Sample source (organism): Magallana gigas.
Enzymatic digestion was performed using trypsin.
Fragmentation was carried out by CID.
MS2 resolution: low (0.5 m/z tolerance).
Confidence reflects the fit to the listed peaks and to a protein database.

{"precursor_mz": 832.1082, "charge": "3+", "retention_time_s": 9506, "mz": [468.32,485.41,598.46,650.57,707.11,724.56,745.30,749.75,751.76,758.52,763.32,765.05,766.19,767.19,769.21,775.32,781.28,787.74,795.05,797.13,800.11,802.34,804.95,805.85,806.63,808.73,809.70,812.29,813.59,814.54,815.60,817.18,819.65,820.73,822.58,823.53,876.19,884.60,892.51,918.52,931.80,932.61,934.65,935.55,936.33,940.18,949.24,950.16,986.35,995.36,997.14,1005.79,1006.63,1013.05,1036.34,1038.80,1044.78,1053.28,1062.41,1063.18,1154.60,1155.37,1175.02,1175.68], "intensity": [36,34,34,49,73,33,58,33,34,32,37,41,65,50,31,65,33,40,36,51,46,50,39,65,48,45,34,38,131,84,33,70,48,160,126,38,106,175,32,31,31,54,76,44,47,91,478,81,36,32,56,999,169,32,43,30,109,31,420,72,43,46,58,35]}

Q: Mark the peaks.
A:
934.65 y7+
820.73 y13++
884.60 y14++ +Q
949.24 y15++ +E
1005.79 y16++ +L
1062.41 y17++ +I
1044.78 b18++
940.18 y15-H2O++
935.55 y7+ iso1

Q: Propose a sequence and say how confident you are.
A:
1) ADGQILEQNIIHEVQNWVFLK (0.99)